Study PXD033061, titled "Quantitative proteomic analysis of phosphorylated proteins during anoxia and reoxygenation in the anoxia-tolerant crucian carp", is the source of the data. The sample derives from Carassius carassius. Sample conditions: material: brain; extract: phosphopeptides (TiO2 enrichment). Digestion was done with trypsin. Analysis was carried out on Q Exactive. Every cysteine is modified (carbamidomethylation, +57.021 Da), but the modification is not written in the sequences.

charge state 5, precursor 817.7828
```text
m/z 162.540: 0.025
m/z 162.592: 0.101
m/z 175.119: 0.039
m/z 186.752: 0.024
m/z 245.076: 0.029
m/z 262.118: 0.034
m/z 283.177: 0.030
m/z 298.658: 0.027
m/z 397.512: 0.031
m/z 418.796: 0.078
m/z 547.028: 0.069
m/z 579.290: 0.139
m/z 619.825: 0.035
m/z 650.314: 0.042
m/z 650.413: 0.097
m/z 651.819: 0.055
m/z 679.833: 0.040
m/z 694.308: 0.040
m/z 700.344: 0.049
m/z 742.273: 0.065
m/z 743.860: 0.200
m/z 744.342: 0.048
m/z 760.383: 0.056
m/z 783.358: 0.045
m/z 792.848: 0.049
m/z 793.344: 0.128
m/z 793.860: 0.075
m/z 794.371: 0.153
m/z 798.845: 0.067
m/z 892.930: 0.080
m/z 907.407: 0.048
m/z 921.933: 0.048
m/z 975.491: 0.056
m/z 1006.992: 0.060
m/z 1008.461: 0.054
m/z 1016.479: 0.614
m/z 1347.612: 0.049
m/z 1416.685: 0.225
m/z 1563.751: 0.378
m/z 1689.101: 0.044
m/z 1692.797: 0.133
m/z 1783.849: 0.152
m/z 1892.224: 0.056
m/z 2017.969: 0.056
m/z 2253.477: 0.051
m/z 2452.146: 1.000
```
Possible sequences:
  DNSGSHGSPISGKLEGIFFSCNTEFNTGKPPQDSPYGR | 90%
Molecular formula: C176H262N50O61S
Monoisotopic mass: 4083.8657 Da
Precursor error: +2.9 ppm
Backbone bonds with an ion: 11 of 37
Order not shown by the fragments: D1-S8, P9-F18, F19-S20, C21-T23, T27-K29, P30-Q32, S34-G37
Marked peaks: {"1016.479": "y9", "1563.751": "y14", "1416.685": "y13", "1783.849": "b18", "579.290": "y5", "1692.797": "y15", "742.273": "b8", "2017.969": "b20", "651.819": "y12++", "700.344": "y13-NH3++", "694.308": "y6", "175.119": "y1", "283.177": "int. GKP"}